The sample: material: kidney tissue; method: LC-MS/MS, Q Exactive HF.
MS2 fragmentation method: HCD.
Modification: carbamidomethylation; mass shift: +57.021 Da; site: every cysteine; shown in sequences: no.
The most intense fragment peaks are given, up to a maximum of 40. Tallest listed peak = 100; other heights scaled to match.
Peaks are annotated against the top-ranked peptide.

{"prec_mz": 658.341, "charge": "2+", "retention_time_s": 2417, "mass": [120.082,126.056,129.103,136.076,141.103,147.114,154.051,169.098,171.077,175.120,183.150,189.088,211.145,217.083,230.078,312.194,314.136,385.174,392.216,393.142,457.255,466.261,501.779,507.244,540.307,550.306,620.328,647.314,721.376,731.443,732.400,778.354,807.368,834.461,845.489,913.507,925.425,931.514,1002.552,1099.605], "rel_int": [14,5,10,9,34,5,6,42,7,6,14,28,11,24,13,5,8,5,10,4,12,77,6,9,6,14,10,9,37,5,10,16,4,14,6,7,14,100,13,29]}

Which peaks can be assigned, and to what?
y1+ 147.114
y4+ 392.216
y5+ 507.244
y6+ 620.328
y7+ 721.376
y8+ 834.461
y9+ 931.514
y9++ 466.261
y10+ 1002.552
y10++ 501.779
y11+ 1099.605
y11++ 550.306
b2+ 217.083
b3+ 314.136
b4+ 385.174
y1-H2O+ 129.103
y9-H2O+ 913.507
y9-H2O++ 457.255
a2+ 189.088
int(PA-CO) 141.103
int(PA) 169.098
int(PL-CO) 183.150
int(PL) 211.145
int(PLT) 312.194
int(PLTLD) 540.307

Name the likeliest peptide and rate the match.
SEPAPLTLDTSGK (prob. 99%)